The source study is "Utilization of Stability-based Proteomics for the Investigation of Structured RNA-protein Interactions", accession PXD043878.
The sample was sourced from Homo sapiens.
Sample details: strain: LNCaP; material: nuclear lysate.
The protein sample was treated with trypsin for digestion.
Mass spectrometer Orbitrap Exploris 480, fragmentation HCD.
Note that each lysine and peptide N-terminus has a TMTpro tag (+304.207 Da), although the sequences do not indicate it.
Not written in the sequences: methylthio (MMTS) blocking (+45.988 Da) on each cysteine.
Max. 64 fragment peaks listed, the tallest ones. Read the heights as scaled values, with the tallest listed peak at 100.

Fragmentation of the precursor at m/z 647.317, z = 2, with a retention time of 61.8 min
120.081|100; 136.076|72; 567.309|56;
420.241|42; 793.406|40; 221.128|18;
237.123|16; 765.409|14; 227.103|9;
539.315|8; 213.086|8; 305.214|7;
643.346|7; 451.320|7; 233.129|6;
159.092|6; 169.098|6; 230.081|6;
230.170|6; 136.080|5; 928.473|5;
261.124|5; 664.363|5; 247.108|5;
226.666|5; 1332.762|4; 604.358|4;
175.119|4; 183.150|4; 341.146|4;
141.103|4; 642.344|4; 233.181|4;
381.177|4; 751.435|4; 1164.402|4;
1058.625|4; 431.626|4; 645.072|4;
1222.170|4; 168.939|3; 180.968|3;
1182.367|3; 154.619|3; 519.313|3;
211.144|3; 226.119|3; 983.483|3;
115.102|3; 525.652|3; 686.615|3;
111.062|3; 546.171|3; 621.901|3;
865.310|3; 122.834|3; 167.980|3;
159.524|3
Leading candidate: DFPEYTFA - 90%
Modifications: only the fixed ones; Share of listed intensity explained: 64%; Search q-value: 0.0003; Taxon: Homo sapiens; Observed mass: 1292.619 Da; Termini: one end was not made by the enzyme
Peak identities:
237.12  y(2) +FA
420.24  b(1) +D
567.31  b(2) +F
664.36  b(3) +P
793.41  b(4) +E
539.32  a(2)
765.41  a(4)
227.10  int(PE)
120.08  Imm-F
136.08  Imm-Y
305.21  intact tag